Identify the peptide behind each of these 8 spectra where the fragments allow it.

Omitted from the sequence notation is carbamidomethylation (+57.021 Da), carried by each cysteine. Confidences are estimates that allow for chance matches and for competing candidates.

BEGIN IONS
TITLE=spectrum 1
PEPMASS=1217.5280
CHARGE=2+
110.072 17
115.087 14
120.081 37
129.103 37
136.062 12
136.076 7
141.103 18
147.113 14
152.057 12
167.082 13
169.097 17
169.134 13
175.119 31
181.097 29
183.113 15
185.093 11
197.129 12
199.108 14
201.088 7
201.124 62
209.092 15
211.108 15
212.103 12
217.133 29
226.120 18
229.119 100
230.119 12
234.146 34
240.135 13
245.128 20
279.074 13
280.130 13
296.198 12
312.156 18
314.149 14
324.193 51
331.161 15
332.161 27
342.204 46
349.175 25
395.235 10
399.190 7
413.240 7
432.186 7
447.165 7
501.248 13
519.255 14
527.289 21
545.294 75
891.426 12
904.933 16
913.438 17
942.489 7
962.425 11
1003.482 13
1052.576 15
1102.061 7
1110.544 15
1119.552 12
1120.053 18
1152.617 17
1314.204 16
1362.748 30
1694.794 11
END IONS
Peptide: EVLAPFSMS(+79.97)HTNGRTT(+79.97)PVDSK
Confidence: outside chance
Alternative assignments: EVLAPFSMSHT(+79.97)NGRTT(+79.97)PVDSK, outside chance; EVLAPFS(+79.97)MSHTNGRTT(+79.97)PVDSK, outside chance; EVLAPFSMS(+79.97)HTNGRT(+79.97)TPVDSK, outside chance
Fragment matches (first sequence): 110.072 -> imm H | 120.081 -> imm F | 129.103 -> y1-H2O | 141.103 -> internal AP-CO | 147.113 -> y1 | 169.097 -> internal AP | 169.134 -> internal PV-CO | 197.129 -> internal PV | 201.124 -> a2 | 211.108 -> b2-H2O | 217.133 -> internal PF-CO | 229.119 -> b2 | 234.146 -> y2 | 245.128 -> internal PF | 279.074 -> internal T(+79.97)P | 312.156 -> internal PVD | 314.149 -> internal PFS-H2O | 324.193 -> b3-H2O | 331.161 -> y3-H2O | 332.161 -> internal PFS | 342.204 -> b3 | 349.175 -> y3 | 395.235 -> b4-H2O | 399.190 -> internal PVDS | 413.240 -> b4 | 527.289 -> y5-H2O | 545.294 -> y5 | 962.425 -> y17-H3PO4^2+

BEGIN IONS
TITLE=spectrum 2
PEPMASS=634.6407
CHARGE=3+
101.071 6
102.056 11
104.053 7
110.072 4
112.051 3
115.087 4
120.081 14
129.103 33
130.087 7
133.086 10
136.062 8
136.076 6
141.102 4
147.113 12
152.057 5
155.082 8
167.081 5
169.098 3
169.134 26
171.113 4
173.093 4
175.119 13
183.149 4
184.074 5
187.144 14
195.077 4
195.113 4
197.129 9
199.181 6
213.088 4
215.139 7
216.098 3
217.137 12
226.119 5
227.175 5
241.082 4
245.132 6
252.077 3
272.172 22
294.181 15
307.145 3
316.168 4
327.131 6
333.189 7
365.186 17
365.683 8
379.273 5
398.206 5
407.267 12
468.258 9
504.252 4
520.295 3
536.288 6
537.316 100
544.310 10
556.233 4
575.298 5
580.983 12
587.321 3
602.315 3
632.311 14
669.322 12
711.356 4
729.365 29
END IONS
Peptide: S(+79.97)NSDLGLPPVIPGAGNGTR
Confidence: probable
Alternative assignments: SNS(+79.97)DLGLPPVIPGAGNGTR, outside chance
Error: -2.2 ppm | Bond coverage: 5 of 18 | Protein: SH3 domain-containing protein (NCU10905, A7UWG5) | Residues: 753-771
Fragment matches (first sequence): 175.119 -> y1 | 184.074 -> b2-H3PO4 | 333.189 -> y3 | 365.186 -> y8^2+ | 504.252 -> y5 | 556.233 -> b6-H3PO4 | 632.311 -> y7 | 669.322 -> b7-H3PO4 | 711.356 -> y8-H2O | 729.365 -> y8

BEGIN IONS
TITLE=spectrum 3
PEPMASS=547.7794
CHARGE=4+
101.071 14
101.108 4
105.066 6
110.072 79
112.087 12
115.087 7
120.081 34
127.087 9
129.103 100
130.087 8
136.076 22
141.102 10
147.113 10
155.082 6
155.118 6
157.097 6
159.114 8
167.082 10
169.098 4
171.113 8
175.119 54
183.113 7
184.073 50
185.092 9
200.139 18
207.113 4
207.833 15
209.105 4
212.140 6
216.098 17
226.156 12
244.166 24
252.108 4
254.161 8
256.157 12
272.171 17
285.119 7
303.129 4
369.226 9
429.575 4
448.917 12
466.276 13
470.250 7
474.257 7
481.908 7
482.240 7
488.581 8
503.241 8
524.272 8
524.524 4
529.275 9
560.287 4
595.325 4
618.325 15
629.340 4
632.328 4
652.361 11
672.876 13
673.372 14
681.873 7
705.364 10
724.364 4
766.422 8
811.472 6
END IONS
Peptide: KPSISHTQRPMVIQSSS(+79.97)PK
Confidence: uncertain
Alternative assignments: KPSISHTQRPMVIQS(+79.97)SSPK, outside chance; KPSISHTQRPMVIQSS(+79.97)SPK, outside chance
Protein: Folliculin-interacting protein N-terminal domain-containing protein (NCU07707, Q7S9J9) | Residues: 143-161
Fragment matches (first sequence): 101.071 -> imm Q | 101.108 -> a1 | 105.066 -> b2-NH3^2+ | 110.072 -> imm H | 112.087 -> imm R-NH3 | 129.103 -> y1-H2O | 130.087 -> y1-NH3 | 147.113 -> y1 | 157.097 -> b3^2+ | 226.156 -> b2 | 244.166 -> y2 | 285.119 -> internal QSS-H2O | 303.129 -> internal QSS | 632.328 -> b11^2+ | 672.876 -> b12-H2O^2+ | 673.372 -> b12-H2O^2+ M+1 | 681.873 -> b12^2+

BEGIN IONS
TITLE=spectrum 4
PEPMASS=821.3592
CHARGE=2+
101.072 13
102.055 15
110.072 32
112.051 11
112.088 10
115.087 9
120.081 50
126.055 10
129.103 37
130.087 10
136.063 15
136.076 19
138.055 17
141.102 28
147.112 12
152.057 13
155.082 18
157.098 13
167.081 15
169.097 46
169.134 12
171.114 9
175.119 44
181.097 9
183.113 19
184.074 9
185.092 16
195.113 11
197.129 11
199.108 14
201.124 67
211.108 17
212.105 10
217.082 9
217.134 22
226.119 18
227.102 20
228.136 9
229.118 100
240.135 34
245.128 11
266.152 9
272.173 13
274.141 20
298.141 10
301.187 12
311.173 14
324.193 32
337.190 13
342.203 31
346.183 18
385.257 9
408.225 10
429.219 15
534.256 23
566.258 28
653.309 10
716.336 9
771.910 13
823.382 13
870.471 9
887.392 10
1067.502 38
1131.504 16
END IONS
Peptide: EVLAPFSM(+15.99)SHT(+79.97)NGR
Confidence: favoured
Alternative assignments: EVLAPFSM(+15.99)S(+79.97)HTNGR, outside chance
Protein: Phosphatidylethanolamine N-methyltransferase (chol-1, Q7SAJ6) | Residues: 942-955
Fragment matches (first sequence): 102.055 -> a1 | 110.072 -> imm H | 112.088 -> imm R-NH3 | 120.081 -> imm F | 175.119 -> y1 | 201.124 -> a2 | 211.108 -> b2-H2O | 229.118 -> b2 | 324.193 -> b3-H2O | 342.203 -> b3 | 346.183 -> y3 | 429.219 -> y4-H3PO4 | 566.258 -> y10-H3PO4^2+ | 653.309 -> y6-H3PO4 | 887.392 -> y8-H3PO4 | 1131.504 -> y10-H3PO4

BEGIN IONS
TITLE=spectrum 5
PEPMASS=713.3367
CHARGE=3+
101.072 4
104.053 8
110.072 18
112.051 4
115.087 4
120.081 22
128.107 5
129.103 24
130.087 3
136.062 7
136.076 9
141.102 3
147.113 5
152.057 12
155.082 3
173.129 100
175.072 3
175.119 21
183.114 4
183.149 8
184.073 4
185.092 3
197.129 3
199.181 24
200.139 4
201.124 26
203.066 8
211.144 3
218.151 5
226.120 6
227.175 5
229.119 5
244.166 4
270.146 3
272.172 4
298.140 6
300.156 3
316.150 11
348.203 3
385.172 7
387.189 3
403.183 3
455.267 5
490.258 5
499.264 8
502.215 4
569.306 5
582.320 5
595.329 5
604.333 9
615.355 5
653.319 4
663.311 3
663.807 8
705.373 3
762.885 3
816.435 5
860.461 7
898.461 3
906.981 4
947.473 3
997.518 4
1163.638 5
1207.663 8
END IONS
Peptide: SIDSIDAMPLHS(+79.97)SNTSVKR
Confidence: outside chance
Alternative assignments: SIDSIDAMPLHSS(+79.97)NTSVKR, outside chance; SIDSIDAMPLHSSNTS(+79.97)VKR, outside chance; SIDSIDAMPLHSSNT(+79.97)SVKR, outside chance
Protein: Vacuolar import and degradation protein 27 (NCU09711, Q7S2R5) | Residues: 201-219
Fragment matches (first sequence): 104.053 -> imm M | 110.072 -> imm H | 173.129 -> a2 | 175.072 -> internal DS-CO | 175.119 -> y1 | 183.114 -> b2-H2O | 183.149 -> internal PL-CO | 201.124 -> b2 | 203.066 -> internal DS | 211.144 -> internal PL | 229.119 -> internal ID | 298.140 -> b3-H2O | 300.156 -> internal IDA | 316.150 -> b3 | 348.203 -> internal PLH | 385.172 -> b4-H2O | 387.189 -> internal SIDA | 403.183 -> b4 | 499.264 -> y9-H3PO4^2+ | 604.333 -> y11-H3PO4^2+ | 653.319 -> y11^2+ | 705.373 -> y13-H3PO4^2+ | 762.885 -> y14-H3PO4^2+ | 860.461 -> y8-H3PO4 | 997.518 -> y9-H3PO4 | 1207.663 -> y11-H3PO4

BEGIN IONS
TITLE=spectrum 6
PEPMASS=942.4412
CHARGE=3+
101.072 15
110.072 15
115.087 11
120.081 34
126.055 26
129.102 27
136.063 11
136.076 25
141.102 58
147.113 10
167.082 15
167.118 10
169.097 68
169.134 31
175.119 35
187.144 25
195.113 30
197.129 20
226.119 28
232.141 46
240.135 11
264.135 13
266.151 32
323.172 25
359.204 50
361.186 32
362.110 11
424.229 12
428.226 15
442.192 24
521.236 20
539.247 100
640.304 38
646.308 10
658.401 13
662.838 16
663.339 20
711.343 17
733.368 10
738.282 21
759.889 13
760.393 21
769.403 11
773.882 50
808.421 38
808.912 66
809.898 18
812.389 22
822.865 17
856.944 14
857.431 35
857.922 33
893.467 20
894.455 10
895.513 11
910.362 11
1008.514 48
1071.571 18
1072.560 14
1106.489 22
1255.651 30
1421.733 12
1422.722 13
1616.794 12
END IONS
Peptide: TIGSAFVNDYLPPQTDPVTAPDS(+79.97)PSR
Confidence: probable
Alternative assignments: none close
Error: +2.2 ppm | Bond coverage: 6 of 25 | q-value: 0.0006 | Protein: Uncharacterized protein (NCU01729, V5IN99) | Residues: 435-460
Fragment matches: 101.072 -> imm Q | 120.081 -> imm F | 136.076 -> imm Y | 175.119 -> y1 | 187.144 -> a2 | 197.129 -> b2-H2O | 323.172 -> internal PPQ | 359.204 -> y3 | 361.186 -> internal FVN | 428.226 -> y4-H3PO4 | 442.192 -> internal PQTD | 539.247 -> internal PPQTD | 640.304 -> y6-H3PO4 | 711.343 -> y7-H3PO4 | 738.282 -> y6 | 773.882 -> y15-H3PO4^2+ | 812.389 -> y8-H3PO4 | 822.865 -> y15^2+ | 910.362 -> y8 | 1008.514 -> y10-H3PO4 | 1106.489 -> y10

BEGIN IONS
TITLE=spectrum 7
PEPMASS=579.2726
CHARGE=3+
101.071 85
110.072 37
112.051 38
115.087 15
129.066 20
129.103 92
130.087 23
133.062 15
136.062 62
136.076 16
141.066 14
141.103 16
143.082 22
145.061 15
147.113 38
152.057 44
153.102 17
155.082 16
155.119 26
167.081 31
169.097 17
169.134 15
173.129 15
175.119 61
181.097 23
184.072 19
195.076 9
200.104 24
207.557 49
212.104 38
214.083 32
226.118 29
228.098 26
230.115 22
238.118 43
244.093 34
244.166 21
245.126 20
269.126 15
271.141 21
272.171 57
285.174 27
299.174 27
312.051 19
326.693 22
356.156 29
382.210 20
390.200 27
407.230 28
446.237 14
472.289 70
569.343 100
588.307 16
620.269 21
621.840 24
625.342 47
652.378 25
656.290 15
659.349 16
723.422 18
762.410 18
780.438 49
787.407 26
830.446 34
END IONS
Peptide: SGTQIDQQGAT(+79.97)PPLSR
Confidence: probable
Alternative assignments: none close
Error: +1.3 ppm | Bond coverage: 4 of 15 | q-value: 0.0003 | Protein: Exocyst complex component Sec3 (NCU09869, V5IM27) | Residues: 196-211
Fragment matches: 101.071 -> imm Q | 145.061 -> b2 | 175.119 -> y1 | 228.098 -> b3-H2O | 245.126 -> y2-NH3 | 285.174 -> y5^2+ | 326.693 -> y6-H3PO4^2+ | 356.156 -> b4-H2O | 472.289 -> y4 | 569.343 -> y5 | 652.378 -> y6-H3PO4 | 723.422 -> y7-H3PO4 | 780.438 -> y8-H3PO4

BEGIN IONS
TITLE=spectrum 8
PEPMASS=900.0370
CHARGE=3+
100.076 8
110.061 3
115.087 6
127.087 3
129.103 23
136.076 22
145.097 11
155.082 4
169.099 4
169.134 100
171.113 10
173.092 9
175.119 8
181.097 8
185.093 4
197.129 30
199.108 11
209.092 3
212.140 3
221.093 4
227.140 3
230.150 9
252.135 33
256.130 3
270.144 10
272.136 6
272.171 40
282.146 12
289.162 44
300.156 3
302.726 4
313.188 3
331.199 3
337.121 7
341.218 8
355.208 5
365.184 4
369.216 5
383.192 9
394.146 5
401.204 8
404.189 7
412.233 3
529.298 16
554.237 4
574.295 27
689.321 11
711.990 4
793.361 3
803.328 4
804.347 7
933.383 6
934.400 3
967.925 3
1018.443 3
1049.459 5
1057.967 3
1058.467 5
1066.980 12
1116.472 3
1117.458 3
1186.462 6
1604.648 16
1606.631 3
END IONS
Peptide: TPT(+79.97)PWGEELY(+79.97)HDQHDALFEPR
Confidence: uncertain
Alternative assignments: T(+79.97)PTPWGEELY(+79.97)HDQHDALFEPR, outside chance
Protein: Pt repeat family protein (NCU00949, Q7SGH3) | Residues: 2170-2190
Fragment matches (first sequence): 136.076 -> imm Y | 171.113 -> a2 | 175.119 -> y1 | 181.097 -> b2-H2O | 199.108 -> b2 | 272.171 -> y2 | 282.146 -> b3-H3PO4 | 804.347 -> y12^2+ | 1018.443 -> y16^2+

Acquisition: The origin of the sample is Neurospora crassa. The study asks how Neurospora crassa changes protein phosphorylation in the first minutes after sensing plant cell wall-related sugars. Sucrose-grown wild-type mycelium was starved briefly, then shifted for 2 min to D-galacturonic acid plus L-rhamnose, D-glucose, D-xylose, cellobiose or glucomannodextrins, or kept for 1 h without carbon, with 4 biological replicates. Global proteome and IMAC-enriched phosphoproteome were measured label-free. The proteins had been digested by trypsin. What were the spectra measured on? Q Exactive.